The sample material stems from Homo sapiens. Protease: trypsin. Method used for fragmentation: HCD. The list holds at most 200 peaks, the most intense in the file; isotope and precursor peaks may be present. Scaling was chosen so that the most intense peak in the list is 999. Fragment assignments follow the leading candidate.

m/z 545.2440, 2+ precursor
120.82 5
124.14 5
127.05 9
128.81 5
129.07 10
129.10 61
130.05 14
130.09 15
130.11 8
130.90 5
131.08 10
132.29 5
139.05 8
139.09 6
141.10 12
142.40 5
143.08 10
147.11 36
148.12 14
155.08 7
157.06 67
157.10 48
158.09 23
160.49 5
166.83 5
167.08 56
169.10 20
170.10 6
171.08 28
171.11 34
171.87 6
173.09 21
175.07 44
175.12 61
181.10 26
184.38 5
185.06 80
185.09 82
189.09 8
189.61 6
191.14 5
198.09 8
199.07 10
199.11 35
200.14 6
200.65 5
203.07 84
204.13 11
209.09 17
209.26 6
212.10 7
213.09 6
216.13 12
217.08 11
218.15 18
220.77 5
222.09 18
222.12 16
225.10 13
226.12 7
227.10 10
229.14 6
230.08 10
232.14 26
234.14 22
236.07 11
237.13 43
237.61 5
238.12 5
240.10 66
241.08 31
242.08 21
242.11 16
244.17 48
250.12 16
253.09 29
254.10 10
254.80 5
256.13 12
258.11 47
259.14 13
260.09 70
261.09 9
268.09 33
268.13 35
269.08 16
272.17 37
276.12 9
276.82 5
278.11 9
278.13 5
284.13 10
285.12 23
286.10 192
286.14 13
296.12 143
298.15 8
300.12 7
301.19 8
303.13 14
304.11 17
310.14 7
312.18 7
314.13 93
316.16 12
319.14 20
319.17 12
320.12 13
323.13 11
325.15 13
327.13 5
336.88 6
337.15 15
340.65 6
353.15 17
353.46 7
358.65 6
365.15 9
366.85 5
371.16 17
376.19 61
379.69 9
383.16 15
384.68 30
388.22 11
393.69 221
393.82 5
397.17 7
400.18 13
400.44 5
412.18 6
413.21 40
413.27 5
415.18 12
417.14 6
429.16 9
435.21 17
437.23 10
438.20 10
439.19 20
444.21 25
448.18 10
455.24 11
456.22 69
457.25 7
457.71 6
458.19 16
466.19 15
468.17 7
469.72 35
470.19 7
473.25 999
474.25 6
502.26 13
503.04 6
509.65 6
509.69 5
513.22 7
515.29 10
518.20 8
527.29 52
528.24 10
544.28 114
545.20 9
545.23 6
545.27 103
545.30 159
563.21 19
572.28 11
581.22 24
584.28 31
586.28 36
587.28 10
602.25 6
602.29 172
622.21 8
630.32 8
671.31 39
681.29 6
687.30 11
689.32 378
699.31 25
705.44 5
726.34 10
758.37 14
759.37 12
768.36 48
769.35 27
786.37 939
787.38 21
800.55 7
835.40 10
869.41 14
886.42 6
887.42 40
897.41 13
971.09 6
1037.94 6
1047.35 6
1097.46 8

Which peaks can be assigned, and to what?
ion	m/z
y5	473.25
y8	786.37
y7	689.32
y8 2+	393.69
b3-H2O	286.10
y6	602.29
int PSE-H2O	296.12
int PSE	314.13
b2	203.07
int PS	185.09
b2-H2O	185.06
y5-NH3	456.22
y4	376.19
y1	175.12
int PS-H2O	167.08
int PS-CO	157.10
y8-H2O	768.36
a2	175.07
y5 2+	237.13
y9	887.42
y7-H2O	671.31
int STP-H2O	268.13
int TP	199.11
int TP-CO	171.11
y6-H2O	584.28
y8-H2O 2+	384.68
int ST-H2O	171.08
y8-NH3	769.35
y2	232.14
int TP-H2O	181.10
y9 2+	444.21
y1-NH3	158.09
y8 isotope	787.38
int SEPG	371.16
y9-H2O 2+	435.21
b3	304.11
int EP-H2O	209.09
int PGS	242.11
b4-H2O	383.16
y9-H2O	869.41
int STP	286.14
y3	319.17
int TPSE	415.18
y5-H2O	455.24
int SE	217.08
int SE-H2O	199.07
int EP	227.10
int EPG	284.13
a3	276.12
int ST	189.09
b5-H2O	470.19
int PG	155.08
y5 isotope	474.25

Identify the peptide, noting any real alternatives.
N[Deamidated]STPSEPGSGR
ID confidence: 99%
Runners-up: none in contention